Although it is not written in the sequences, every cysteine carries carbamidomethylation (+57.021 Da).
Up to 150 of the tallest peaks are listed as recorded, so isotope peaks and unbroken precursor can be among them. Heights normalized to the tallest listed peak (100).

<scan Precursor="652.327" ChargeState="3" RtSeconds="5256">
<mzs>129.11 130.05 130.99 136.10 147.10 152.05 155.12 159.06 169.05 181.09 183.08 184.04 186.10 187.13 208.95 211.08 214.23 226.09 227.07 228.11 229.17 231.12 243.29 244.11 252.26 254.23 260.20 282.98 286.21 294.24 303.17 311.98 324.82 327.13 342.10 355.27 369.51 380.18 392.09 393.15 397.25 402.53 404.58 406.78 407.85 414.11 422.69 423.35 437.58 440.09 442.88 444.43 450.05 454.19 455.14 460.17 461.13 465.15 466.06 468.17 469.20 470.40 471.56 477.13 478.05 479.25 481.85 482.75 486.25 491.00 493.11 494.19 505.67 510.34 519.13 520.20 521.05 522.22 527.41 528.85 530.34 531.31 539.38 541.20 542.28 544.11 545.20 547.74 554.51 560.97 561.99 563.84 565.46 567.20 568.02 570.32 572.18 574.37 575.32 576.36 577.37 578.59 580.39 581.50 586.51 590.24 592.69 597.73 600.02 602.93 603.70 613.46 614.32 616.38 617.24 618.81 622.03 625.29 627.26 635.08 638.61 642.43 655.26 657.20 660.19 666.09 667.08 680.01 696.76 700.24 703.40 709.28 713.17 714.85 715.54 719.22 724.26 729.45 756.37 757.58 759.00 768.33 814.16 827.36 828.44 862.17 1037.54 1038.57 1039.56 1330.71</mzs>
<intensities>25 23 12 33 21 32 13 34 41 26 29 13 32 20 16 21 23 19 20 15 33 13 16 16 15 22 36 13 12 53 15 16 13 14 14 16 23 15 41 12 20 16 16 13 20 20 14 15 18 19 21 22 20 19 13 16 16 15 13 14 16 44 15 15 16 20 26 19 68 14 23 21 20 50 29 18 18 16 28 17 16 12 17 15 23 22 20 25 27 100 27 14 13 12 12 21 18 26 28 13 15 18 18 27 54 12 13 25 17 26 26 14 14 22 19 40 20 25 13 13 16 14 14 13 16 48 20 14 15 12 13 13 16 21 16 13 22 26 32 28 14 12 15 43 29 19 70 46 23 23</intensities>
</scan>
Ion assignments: y2++ = 152.05, b2-NH3 = 169.05, b2 = 186.10, y2 = 303.17, y4 = 541.20, y10-H3PO4++ = 560.97, y5 = 655.26, y12-H3PO4++ or y11++ = 666.09, y12++ = 714.85, y6 = 756.37, y7 = 827.36, y9 = 1037.54, y9 isotope = 1038.57, y12-H3PO4 = 1330.71
Candidate: GQNNIPLT[+79.9663]PLATNTHQR
Conf.: firm
Also possible: n/a
Theoretical neutral mass: 1953.9422 Da
Share of listed intensity explained: 16%
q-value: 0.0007
From protein: Serine/threonine-protein kinase KIN2 (KIN2, P13186)
Protein's organism: Saccharomyces cerevisiae

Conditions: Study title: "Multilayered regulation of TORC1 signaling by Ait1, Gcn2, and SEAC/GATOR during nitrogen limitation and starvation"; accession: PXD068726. The origin of the sample is Saccharomyces cerevisiae. Proteins reduced/alkylated (TCEP, iodoacetamide), digested with LysC then trypsin, C18 desalted, phosphopeptides enriched with Ti(IV)-IMAC (flow-through kept for total protein); label-free LC-MS/MS on Orbitrap Fusion Lumos. Digested with trypsin. Which instrument? Orbitrap Fusion Lumos. Fragments were measured at unit resolution, so match them within 0.5 m/z.